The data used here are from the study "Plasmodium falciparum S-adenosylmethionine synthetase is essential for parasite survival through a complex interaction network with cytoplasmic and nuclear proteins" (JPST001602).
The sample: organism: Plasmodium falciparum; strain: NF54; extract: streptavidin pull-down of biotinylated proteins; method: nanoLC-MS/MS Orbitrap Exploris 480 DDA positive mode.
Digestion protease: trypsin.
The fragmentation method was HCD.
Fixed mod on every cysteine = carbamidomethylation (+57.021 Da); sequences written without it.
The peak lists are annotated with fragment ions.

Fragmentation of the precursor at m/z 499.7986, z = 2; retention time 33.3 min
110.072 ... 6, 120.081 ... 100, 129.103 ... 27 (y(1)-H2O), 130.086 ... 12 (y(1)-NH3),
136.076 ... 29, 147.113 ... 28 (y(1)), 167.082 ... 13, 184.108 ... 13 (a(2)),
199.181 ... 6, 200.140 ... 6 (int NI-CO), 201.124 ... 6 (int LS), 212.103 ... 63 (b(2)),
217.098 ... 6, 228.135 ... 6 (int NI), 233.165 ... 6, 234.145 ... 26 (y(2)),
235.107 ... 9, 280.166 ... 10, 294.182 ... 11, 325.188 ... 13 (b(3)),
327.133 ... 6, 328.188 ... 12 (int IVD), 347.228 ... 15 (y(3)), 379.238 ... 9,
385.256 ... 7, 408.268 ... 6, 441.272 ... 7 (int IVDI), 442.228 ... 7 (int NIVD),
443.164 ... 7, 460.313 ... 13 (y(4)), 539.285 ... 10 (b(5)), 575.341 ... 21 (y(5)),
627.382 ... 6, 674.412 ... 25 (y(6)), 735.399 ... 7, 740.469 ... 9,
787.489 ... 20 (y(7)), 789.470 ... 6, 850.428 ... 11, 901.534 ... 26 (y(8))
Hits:
* PNIVDILSK (99%)
Mods: none
Chemical formula: C45H79N11O14
Calculated mass: 997.5808 Da
Matched intensity: 57%
Cleavages seen: 8 of 8
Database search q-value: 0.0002
Observed mass: 997.583 Da